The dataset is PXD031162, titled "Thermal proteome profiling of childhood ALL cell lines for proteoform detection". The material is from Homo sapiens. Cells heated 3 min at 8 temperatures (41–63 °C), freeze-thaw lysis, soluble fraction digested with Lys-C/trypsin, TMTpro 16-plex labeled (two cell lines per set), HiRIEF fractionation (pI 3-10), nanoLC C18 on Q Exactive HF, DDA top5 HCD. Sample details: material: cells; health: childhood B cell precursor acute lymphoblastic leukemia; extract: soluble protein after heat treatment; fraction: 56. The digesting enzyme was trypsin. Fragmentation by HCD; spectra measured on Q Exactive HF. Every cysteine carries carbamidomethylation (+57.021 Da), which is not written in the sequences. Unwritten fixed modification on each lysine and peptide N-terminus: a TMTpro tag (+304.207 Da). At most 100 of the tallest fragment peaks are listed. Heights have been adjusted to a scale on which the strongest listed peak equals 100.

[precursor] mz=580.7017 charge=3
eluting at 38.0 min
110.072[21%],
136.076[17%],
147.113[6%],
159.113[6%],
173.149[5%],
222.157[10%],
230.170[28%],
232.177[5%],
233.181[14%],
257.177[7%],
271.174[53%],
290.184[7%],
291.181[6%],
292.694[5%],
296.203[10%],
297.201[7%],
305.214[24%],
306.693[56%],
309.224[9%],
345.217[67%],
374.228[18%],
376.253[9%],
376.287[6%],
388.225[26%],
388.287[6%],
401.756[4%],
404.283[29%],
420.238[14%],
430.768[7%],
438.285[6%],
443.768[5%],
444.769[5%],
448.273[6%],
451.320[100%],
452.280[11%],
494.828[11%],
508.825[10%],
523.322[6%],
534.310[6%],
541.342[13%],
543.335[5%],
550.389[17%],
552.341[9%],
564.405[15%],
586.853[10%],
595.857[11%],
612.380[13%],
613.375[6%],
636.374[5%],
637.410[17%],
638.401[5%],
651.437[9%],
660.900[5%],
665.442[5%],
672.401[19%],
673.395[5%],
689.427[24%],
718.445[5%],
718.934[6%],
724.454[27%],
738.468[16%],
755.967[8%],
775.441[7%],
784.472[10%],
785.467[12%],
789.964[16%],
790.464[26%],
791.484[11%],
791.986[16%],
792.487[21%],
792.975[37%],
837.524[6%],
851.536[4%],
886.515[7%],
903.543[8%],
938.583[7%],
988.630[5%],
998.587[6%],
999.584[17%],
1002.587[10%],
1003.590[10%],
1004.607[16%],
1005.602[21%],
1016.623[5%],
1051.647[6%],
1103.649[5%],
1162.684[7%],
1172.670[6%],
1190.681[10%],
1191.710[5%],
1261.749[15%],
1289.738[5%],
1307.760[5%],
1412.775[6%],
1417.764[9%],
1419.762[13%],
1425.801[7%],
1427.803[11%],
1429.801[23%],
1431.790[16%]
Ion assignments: {"451.320": "y1", "550.389": "y2", "637.410": "y3", "724.454": "y4", "837.524": "y5", "938.583": "y6", "689.427": "b3", "345.217": "b3 2+", "401.756": "b4 2+", "903.543": "b5", "452.280": "b5 2+", "508.825": "b6 2+", "552.341": "b7 2+", "595.857": "b8 2+", "1261.749": "y9-H2O", "672.401": "b3-NH3", "886.515": "b5-NH3", "443.768": "b5-NH3 2+", "543.335": "b7-H2O 2+", "586.853": "b8-H2O 2+", "636.374": "b9-H2O 2+", "305.214": "whole tag"}
Peptide: RIDITLSSVK
Estimated confidence: firm
Mods: only the fixed ones
Chemical formula: C65[13C]14H140N16[15N]4O22
Monoisotopic mass: 1739.0802 Da
Bonds covered: 7 of 9
Taxon: Homo sapiens
Precursor neutral mass: 1739.083 Da
Residues the ladder does not order: R1-D3